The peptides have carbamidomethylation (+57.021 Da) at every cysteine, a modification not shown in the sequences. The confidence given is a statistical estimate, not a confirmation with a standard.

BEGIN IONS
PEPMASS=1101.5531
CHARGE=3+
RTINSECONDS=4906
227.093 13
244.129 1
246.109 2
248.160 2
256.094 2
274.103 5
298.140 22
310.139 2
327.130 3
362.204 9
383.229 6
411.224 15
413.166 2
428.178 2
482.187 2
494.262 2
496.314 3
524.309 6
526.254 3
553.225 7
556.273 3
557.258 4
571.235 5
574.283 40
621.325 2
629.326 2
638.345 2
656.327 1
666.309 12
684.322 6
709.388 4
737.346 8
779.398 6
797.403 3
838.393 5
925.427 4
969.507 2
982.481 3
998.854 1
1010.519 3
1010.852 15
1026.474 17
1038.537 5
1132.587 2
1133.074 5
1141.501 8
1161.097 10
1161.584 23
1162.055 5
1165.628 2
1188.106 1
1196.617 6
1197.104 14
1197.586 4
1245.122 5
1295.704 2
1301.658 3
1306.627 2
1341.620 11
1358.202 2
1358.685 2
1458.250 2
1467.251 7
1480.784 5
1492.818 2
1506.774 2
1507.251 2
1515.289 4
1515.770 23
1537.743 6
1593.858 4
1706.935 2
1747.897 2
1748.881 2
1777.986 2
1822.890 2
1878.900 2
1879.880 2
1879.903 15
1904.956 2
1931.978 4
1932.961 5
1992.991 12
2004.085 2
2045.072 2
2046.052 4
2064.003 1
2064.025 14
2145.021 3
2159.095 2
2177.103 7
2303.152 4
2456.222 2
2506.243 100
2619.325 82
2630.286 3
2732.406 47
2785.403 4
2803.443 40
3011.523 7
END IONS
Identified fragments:
2506.243	y24
2619.325	y25
2732.406	y26
2803.443	y27
574.283	y5
298.140	internal PEA
1026.474	y9
1879.903	y17
411.224	internal PEAL
2064.025	y19
666.309	b7-H2O
1992.991	y18
1341.620	y12
1161.097	y22^2+
362.204	y3
737.346	y6
1141.501	y10
3011.523	y29-H2O
2177.103	y20
553.225	b6-H2O
524.309	internal PEALI
684.322	b7
1537.743	y14
779.398	b8-H2O
838.393	y7
571.235	b6
274.103	b3
1245.122	y24-NH3^2+
557.258	y5-NH3
1515.289	y29^2+
925.427	y8
2303.152	y22-H2O
327.130	internal PDN
1301.658	y25-NH3^2+
982.481	b10
556.273	y5-H2O
797.403	b8
1010.519	y29^3+
246.109	a3
482.187	b5-H2O
428.178	internal PDNT
1506.774	y29-NH3^2+
1748.881	b18-NH3
1822.890	y16
2159.095	y20-H2O
1458.250	y28-NH3^2+
256.094	b3-H2O
248.160	y2
1747.897	b18-H2O
1358.202	y26-NH3^2+
656.327	a7
Proposed sequence: DGTPEALINAGSLALGREPVSLDTSTYPDNTK (near certain)
PTMs: none | Species: Sordaria macrospora

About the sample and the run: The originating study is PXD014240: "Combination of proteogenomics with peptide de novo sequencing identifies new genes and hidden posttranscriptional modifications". The biological material was derived from Sordaria macrospora. The peptides result from digestion with trypsin.